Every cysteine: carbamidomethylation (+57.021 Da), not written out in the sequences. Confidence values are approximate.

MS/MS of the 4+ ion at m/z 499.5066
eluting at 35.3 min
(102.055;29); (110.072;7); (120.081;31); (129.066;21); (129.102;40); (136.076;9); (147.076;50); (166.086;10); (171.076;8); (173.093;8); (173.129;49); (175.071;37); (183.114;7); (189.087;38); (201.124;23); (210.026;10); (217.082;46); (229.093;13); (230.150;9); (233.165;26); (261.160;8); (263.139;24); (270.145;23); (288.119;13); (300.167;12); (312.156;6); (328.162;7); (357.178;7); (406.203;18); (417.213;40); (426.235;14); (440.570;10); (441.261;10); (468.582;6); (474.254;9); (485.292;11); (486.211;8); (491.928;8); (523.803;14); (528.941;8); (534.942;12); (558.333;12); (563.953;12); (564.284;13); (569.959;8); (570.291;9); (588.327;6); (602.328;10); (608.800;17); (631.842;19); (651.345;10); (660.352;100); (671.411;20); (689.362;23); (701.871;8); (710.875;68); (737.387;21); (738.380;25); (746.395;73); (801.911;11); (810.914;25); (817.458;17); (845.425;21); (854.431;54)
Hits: {"SSISEATGSETKKSGKPGPF": "99%"}
Intensity explained: 73%
Cleavages seen: 15 of 19
From protein: Platelet-activating factor acetylhydrolase IB subunit beta (PAFAH1B1, P43034)
Neutral mass: 1993.997 Da
Order not shown by the fragments: T11-K12, G15-K16, P17-G18
Labelled peaks: imm(E) = 102.06; imm(F) = 120.08; a2 = 147.08; y1 = 166.09; internal AT = 173.09; internal SI-CO = 173.13; b2 = 175.07; internal SI-H2O = 183.11; internal SE-CO = 189.09; internal SI = 201.12; internal SE = 217.08; internal TK = 230.15; y2 = 263.14; b3-H2O = 270.15; internal SEA = 288.12; b4-H2O = 357.18; y4 = 417.21; y13^3 = 440.57; y14^3 = 474.25; y10^2 = 523.80; y17^3 = 569.96; y17^3 iso1 = 570.29; y11^2 = 588.33; y6 = 602.33; y12^2 = 631.84; y13-H2O^2 = 651.35; y13^2 = 660.35; y7 = 689.36; y14-H2O^2 = 701.87; y14^2 = 710.88; y15-H2O^2 = 737.39; y15^2 = 746.40; y16-H2O^2 = 801.91; y16^2 = 810.91; y8 = 817.46; y17-H2O^2 = 845.43; y17^2 = 854.43

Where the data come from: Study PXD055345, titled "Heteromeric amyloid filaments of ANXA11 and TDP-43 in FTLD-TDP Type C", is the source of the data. The sample was sourced from Homo sapiens. Sample details: material: prefrontal cortex, sarkosyl-insoluble filament extract; clinical group: FTLD-TDP type C; extract: sarkosyl-insoluble, chymotrypsin digest; fraction: 3. Protein cleavage by chymotrypsin. Instrument: Q Exactive Plus (fragmentation by HCD).